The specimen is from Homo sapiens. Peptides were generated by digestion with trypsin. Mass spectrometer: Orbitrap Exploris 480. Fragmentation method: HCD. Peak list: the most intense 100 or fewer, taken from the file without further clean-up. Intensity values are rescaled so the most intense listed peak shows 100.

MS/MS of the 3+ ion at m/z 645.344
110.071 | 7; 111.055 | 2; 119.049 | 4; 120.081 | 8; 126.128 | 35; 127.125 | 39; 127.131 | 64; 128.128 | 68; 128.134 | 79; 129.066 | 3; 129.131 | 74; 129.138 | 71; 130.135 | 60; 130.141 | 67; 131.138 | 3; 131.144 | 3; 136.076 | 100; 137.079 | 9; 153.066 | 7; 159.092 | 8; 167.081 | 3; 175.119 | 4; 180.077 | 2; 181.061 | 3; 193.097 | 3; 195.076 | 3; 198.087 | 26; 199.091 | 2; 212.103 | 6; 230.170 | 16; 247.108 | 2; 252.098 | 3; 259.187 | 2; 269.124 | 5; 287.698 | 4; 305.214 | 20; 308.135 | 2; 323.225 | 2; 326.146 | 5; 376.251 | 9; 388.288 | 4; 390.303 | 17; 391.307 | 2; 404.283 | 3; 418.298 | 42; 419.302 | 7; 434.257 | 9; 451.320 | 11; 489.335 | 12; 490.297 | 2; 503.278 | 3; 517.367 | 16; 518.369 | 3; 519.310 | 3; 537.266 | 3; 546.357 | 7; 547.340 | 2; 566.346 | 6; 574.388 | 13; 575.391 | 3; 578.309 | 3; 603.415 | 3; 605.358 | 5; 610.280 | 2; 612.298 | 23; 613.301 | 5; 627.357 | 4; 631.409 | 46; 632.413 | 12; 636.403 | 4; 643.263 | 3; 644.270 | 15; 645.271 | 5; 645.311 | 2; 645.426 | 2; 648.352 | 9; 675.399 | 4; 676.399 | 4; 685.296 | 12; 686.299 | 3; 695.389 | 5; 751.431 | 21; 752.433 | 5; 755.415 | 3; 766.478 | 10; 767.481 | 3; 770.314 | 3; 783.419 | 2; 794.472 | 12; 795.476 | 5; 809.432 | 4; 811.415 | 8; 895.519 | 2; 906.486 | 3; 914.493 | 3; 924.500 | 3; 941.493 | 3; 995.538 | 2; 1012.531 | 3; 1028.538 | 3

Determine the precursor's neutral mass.
1933.010 Da, found by subtracting 1.00728 from the m/z and multiplying the difference by 3.

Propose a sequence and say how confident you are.
[+304.2071]-ALFDYNPNEDK[+304.2071]
Estimated probability: 0.99
Other candidates: none

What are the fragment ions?
ion	m/z
y1	451.320
y2	566.346
y3	695.389
y4	809.432
y5	906.486
b1	376.251
b2	489.335
b3	636.403
b4	751.431
b5	914.493
b6	1028.538
internal NPN	326.146
imm. F	120.081
imm. Y	136.076
whole tag	305.214
reporter	126.128
reporter	127.125
reporter	127.131
reporter	128.128
reporter	128.134
reporter	129.131
reporter	129.138
reporter	130.135
reporter	130.141
reporter	131.138
reporter	131.144
imm. Y isotope	137.079
b4 isotope	752.433

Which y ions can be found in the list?
y1, y2, y3, y4 and y5.

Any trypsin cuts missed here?
No, none.

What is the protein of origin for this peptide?
MAGUK p55 subfamily member 7 (MPP7, Q5T2T1), residues 235 to 245.